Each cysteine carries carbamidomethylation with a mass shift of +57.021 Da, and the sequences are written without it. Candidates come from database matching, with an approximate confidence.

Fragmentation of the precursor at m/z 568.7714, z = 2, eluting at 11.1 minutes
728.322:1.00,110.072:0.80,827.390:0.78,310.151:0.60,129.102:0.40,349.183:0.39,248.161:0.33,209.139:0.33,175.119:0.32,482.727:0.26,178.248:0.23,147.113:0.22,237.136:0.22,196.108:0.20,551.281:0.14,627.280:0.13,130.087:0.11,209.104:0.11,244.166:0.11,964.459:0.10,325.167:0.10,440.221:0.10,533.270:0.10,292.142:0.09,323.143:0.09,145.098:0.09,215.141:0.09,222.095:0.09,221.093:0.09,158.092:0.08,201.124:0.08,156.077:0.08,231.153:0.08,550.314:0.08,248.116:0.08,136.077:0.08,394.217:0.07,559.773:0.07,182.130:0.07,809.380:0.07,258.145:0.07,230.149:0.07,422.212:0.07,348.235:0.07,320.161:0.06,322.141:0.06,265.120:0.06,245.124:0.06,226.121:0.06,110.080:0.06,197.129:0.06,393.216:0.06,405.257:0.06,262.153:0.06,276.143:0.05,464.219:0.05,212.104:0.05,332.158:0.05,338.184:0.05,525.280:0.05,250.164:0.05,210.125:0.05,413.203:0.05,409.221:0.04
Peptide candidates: {"TAHVTYDSSR": 0.99}
Modifications: none | Error: +2.2 ppm | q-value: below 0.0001 | Order not shown by the fragments: T1-A2, Y6-D7
Ion assignments: 110.07 = imm. H, 136.08 = imm. Y, 145.10 = a(2), 158.09 = y(1)-NH3, 175.12 = y(1), 201.12 = int VT, 209.10 = int AH, 209.14 = int HV-CO, 237.14 = int HV, 245.12 = y(2)-NH3, 262.15 = y(2), 265.12 = int TY, 292.14 = b(3)-H2O, 310.15 = b(3), 332.16 = y(3)-NH3, 338.18 = int HVT, 349.18 = y(3), 409.22 = b(4), 482.73 = y(8)++, 627.28 = y(5), 728.32 = y(6), 809.38 = y(7)-H2O, 827.39 = y(7)

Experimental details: The biological source of the sample is Moorella thermoacetica ATCC 39073. Experimental condition: strain: ATCC 39073. Digested with trypsin. Mass spectrometer: Orbitrap Fusion Lumos. Fragmentation method: HCD.